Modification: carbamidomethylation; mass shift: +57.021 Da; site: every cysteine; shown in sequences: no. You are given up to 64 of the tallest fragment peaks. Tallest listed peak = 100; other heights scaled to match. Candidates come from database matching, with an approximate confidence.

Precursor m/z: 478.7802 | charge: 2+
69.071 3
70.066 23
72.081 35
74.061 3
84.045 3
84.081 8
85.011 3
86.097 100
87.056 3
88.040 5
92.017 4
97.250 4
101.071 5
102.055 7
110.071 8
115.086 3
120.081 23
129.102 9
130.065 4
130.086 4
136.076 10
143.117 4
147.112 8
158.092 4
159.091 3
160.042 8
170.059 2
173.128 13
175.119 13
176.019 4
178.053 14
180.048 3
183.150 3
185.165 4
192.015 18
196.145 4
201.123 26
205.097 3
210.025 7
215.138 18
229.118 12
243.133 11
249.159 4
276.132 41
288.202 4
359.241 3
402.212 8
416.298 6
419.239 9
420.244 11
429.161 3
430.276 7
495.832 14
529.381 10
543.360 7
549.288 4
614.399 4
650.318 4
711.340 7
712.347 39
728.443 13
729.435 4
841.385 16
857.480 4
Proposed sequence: VENALAALR
Confidence: high, 99%
Could also be: none
Mods: none
Molecular formula: C41H73N13O13
Share of listed intensity explained: 38%
Bonds covered: 8 of 8
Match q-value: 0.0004
Observed mass: 955.546 Da
Order not shown by the fragments: none
Fragment matches: 175.12 (y1), 288.20 (y2), 359.24 (y3), 430.28 (y4), 543.36 (y5), 614.40 (y6), 728.44 (y7), 857.48 (y8), 229.12 (b2), 158.09 (y1-NH3), 420.24 (y8-H2O^2), 201.12 (a2), 72.08 (V immonium), 84.05 (E-H2O immonium), 86.10 (L/I immonium), 87.06 (N immonium), 102.06 (E immonium)

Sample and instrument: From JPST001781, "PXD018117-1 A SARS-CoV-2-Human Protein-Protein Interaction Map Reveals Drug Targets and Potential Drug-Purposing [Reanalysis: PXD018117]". Protease used: trypsin. Acquired on Q Exactive Plus.